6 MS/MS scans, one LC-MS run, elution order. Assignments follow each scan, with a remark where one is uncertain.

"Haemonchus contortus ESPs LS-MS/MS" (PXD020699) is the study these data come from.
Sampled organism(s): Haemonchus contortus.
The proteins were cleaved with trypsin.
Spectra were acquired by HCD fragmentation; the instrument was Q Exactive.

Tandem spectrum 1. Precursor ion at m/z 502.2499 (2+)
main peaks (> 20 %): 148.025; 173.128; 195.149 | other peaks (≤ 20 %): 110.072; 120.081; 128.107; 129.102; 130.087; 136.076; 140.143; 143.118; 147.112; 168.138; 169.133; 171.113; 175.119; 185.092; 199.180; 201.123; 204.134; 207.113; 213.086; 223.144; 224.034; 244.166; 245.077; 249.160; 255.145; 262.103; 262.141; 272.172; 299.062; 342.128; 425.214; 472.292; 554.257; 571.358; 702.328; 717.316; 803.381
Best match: SITPDEVDK 70%
Precursor neutral mass: 1002.485 Da
Interpreted peaks: y1-H2O (129.102), y1-NH3 (130.087), y1 (147.112), a2 (173.128), b2 (201.123), y2 (262.141), y6 (702.328), y7 (803.381)

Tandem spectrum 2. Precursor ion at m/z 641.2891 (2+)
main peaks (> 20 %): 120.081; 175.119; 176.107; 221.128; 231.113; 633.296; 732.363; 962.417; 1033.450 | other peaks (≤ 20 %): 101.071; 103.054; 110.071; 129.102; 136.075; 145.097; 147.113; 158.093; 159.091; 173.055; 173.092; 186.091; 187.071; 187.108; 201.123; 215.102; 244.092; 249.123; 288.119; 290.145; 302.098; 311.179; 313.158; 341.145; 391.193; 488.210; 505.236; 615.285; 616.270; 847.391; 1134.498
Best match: FTADDVQNTDR 99%
Mods: none; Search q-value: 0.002; Precursor neutral mass: 1280.564 Da; Termini: one end was not made by the enzyme
Interpreted peaks: immonium Q (101.071), immonium F (120.081), int TA-CO (145.097), y1-NH3 (158.093), int TA (173.092), y1 (175.119), int AD (187.071), int DV-CO (187.108), int DV (215.102), a2 (221.128), b2-H2O (231.113), b2 (249.123), int TAD (288.119), y2 (290.145), int ADD (302.098), y3 (391.193), y4-NH3 (488.210), y4 (505.236), y5-H2O (615.285), y5-NH3 (616.270), y5 (633.296), y6 (732.363), y7 (847.391), y8 (962.417), y9 (1033.450), y10 (1134.498)

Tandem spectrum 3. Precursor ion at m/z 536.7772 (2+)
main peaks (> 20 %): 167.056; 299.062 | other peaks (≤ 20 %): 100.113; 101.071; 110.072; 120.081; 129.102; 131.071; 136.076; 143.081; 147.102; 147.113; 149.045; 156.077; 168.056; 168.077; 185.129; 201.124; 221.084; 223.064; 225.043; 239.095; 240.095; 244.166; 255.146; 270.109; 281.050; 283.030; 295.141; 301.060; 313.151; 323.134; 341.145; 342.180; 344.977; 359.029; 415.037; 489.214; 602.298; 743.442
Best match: QGTALLM[Oxidation]SVH 90%
Mods: oxidation on M7; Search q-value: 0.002; Source protein: GLOBIN domain-containing protein (A0A7I4YSD6); Precursor neutral mass: 1071.540 Da; Termini: one end was not made by the enzyme
Interpreted peaks: a1 (101.071), immonium H (110.072), y1 (156.077), b2-H2O (168.077), y2 (255.146), b3-NH3 (270.109), b4-NH3 (341.145), y3 (342.180), y4 (489.214), y5 (602.298)

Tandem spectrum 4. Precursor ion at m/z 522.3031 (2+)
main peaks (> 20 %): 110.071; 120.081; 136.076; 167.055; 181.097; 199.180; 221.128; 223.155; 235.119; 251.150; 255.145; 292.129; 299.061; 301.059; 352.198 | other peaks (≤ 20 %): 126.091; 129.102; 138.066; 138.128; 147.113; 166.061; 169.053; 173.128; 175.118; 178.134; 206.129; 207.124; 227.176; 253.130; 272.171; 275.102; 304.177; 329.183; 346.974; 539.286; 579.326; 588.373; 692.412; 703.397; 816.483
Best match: HLASLGLPHV 70%
Precursor neutral mass: 1042.592 Da
Interpreted peaks: immonium H (110.071), a2 (223.155), b2 (251.150), y2 (255.145), b3-H2O (304.177), int ASLG (329.183), y3 (352.198), b6 (579.326), b7 (692.412)

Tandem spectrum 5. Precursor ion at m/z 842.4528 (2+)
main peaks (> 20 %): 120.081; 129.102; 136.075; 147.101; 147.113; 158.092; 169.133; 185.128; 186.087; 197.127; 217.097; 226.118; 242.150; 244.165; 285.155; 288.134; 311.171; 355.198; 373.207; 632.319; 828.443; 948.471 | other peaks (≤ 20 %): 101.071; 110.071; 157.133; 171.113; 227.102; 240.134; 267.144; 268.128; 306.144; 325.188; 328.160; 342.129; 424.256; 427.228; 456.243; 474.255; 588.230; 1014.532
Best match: NAVAALESVPVGTTPEK picked at isotope +1 99%
Mods: none; Source protein: GLOBIN domain-containing protein (A0A7I4YU12); Precursor neutral mass: 1682.891 Da (M+1 peak)
Interpreted peaks: y1-H2O (129.102), y1 (147.113), int AL-CO (157.133), a2 (158.092), int VP-CO (169.133), int AV (171.113), int AL (185.128), b2 (186.087), int VP (197.127), int PE (227.102), int AVA (242.150), b3-H2O (267.144), b3-NH3 (268.128), b3 (285.155), y3-H2O (355.198), y3 (373.207), b5 (427.228), y4-H2O (456.243), y4 (474.255), y6 (632.319), y8 (828.443)

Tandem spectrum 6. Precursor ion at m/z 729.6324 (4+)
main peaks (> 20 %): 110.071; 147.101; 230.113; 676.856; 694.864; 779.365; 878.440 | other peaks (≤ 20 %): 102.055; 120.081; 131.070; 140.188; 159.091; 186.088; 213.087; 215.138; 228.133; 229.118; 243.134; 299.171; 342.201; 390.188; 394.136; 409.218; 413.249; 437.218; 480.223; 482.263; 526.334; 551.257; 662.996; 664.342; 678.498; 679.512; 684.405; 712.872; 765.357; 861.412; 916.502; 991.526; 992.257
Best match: no reliable match
Precursor neutral mass: 2914.500 Da